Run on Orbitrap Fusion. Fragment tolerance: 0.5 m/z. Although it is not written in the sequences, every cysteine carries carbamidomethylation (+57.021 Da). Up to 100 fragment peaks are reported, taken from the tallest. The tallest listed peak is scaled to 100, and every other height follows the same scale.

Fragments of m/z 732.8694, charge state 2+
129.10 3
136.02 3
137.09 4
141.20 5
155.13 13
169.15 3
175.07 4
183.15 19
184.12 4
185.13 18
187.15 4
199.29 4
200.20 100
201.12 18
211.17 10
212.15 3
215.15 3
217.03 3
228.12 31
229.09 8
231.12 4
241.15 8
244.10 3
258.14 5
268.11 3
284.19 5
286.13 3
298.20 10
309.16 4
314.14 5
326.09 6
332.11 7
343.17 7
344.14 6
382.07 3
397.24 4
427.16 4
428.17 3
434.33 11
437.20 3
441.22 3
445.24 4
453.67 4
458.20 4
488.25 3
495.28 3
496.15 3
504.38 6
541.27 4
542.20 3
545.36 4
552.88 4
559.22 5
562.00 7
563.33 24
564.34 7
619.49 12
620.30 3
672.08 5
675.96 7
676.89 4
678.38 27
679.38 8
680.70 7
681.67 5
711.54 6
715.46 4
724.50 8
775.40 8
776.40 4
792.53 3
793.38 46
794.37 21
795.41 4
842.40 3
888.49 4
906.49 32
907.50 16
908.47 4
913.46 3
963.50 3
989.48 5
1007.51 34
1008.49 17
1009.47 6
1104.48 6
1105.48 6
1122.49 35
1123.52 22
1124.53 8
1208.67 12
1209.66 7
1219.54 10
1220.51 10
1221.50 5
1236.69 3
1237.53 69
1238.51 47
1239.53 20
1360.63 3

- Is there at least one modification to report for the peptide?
  Yes. On the peptide: a heavy SILAC label on K10 and a heavy SILAC label on R12.

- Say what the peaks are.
  185.13 = y1 +R[Label:13C(6)15N(4)], 298.20 = y2 +L, 434.33 = y3 +K[Label:13C(6)15N(2)], 563.33 = y4 +E, 678.38 = y5 +D, 793.38 = y6 +D, 397.24 = y6(2+), 906.49 = y7 +I, 1007.51 = y8 +T, 1122.49 = y9 +D, 1237.53 = y10 +D, 619.49 = y10(2+), 228.12 = b2 +NL, 343.17 = b3 +D, 458.20 = b4 +D, 559.22 = b5 +T, 545.36 = y4-H2O, 775.40 = y6-H2O, 888.49 = y7-H2O, 989.48 = y8-H2O, 1104.48 = y9-H2O, 1219.54 = y10-H2O, 211.17 = b2-NH3, 326.09 = b3-NH3, 441.22 = b4-NH3, 541.27 = b5-H2O, 200.20 = a2, 564.34 = y4 13C, 679.38 = y5 13C, 794.37 = y6 13C, 907.50 = y7 13C, 1008.49 = y8 13C, 1123.52 = y9 13C, 1220.51 = y10-H2O 13C, 1238.51 = y10 13C

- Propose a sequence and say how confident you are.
  NLDDTIDDEK[Label:13C(6)15N(2)]LR[Label:13C(6)15N(4)] (very high, 99%)